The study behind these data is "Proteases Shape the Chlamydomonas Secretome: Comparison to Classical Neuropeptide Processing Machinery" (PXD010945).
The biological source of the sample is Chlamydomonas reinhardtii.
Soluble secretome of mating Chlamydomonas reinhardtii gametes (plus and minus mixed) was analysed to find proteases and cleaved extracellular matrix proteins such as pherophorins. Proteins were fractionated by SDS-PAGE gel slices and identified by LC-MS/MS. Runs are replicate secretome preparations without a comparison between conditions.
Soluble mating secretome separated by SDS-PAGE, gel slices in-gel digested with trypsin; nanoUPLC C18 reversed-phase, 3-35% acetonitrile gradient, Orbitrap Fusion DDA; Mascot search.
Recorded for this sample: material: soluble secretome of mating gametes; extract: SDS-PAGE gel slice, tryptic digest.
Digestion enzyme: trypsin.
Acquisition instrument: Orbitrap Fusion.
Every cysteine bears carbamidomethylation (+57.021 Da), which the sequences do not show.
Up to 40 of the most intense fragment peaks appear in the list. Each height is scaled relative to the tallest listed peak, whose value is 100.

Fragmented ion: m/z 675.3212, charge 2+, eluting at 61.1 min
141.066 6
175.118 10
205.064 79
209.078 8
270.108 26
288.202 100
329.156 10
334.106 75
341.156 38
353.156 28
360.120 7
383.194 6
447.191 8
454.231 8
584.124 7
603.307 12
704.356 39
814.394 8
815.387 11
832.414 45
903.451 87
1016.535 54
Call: M[Oxidation]GELAQTAEDIR, probability 99%
Modifications: oxidation on M1 | Monoisotopic mass: 1348.6293 Da | Backbone bonds with an ion: 8 of 11 | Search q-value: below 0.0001 | Source protein: Eukaryotic translation initiation factor 3 subunit C (CHLRE_04g217550v5, A0A2K3DTD5) | Position in protein: 88-99 | Measured neutral mass: 1348.628 Da | Order taken from the database: M1-G2, A8-D10
Annotation: {"y1": 175.118, "y2": 288.202, "y5": 603.307, "y6": 704.356, "y7": 832.414, "y8": 903.451, "y9": 1016.535, "b2": 205.064, "b3": 334.106, "b4": 447.191, "y7-NH3": 815.387, "b2-CH4SO": 141.066, "b3-CH4SO": 270.108, "b4-CH4SO": 383.194, "b5-CH4SO": 454.231}